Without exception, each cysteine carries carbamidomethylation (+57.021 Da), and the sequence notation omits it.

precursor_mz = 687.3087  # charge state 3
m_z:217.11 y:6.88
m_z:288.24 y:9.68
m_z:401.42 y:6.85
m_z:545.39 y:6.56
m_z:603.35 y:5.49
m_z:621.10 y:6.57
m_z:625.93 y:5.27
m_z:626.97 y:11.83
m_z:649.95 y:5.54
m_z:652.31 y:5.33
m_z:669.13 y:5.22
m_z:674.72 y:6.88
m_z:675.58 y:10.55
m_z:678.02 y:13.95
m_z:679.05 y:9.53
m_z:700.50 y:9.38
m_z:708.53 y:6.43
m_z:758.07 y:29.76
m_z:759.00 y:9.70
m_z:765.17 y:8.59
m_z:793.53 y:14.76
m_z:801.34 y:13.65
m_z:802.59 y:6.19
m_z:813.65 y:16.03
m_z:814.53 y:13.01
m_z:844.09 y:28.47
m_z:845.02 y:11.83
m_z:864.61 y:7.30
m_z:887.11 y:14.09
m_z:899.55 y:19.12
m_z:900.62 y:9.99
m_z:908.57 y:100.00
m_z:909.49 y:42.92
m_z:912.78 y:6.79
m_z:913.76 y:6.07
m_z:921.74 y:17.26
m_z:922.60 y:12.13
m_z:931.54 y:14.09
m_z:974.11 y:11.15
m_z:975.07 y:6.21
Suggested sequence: LMETADFYKCPDEGDLR 99%
Elemental formula: C88H134N22O31S2
Calculated monoisotopic mass: 2058.9027 Da
Matched intensity: 52%
Stretches of unproven order: K9-C10, P11-D15, L16-R17
Ion assignments: y2 at 288.24, y7 at 801.34, y7 2+ at 401.42, y9 2+ at 545.39, y10 2+ at 626.97, y11 2+ at 700.50, y12 2+ at 758.07, y13 2+ at 793.53, y14 2+ at 844.09, y15 2+ at 908.57, y16 2+ at 974.11, y16 3+ at 649.95, b15 2+ at 887.11, y15-H2O 2+ at 899.55, a2 at 217.11

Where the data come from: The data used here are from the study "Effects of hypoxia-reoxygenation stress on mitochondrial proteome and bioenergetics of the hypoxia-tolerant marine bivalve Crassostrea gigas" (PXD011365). This sample is of Magallana gigas origin. Conditions of this sample: material: gill mitochondria; extract: phosphoprotein-enriched mitochondrial proteins. The proteins had been digested by trypsin. The fragment scans are low resolution (about ±0.5 m/z).